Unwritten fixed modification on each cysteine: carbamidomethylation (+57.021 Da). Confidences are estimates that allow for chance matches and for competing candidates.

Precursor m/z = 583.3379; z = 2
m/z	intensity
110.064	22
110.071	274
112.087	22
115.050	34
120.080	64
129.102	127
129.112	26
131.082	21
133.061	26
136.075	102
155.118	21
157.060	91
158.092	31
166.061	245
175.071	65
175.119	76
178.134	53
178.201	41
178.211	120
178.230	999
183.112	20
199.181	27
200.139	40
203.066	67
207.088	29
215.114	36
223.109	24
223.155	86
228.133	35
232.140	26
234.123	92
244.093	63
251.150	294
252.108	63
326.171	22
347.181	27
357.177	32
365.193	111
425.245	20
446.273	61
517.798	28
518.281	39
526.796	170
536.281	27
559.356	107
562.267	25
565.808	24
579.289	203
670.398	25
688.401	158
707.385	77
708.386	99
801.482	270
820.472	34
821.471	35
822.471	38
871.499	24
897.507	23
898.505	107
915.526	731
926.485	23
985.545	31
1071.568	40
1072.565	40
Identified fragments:
mz,ion
175.119,y_1 +R
232.140,y_2 +G
446.273,y_4 +TL
559.356,y_5 +I
688.401,y_6 +E
801.482,y_7 +I
915.526,y_8 +N
526.796,y_9++ +H
251.150,b_2 +IH
365.193,b_3 +N
158.092,y_1-NH3
215.114,y_2-NH3
897.507,y_8-H2O
898.505,y_8-NH3
518.281,y_9-NH3++
347.181,b_3-H2O
223.155,a_2
200.139,NI-CO internal
228.133,NI internal
252.108,HN internal
357.177,NIE internal
110.071,imm H
112.087,imm R-NH3
129.112,imm R
Call: IHNIEITLGR
Confidence in the match: 0.99
Formula: C51H88N16O15 | Share of listed intensity explained: 47% | Backbone bonds with an ion: 8 of 9 | Neutral mass: 1164.661 Da | Stretches of unproven order: T7-L8

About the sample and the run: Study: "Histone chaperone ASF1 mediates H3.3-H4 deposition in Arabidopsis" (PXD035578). The biological source of the sample is Arabidopsis thaliana. Sample conditions: strain: Col-0; method: IP-MS, 140 min gradient, Orbitrap. Protease: trypsin. Fragmentation type: HCD.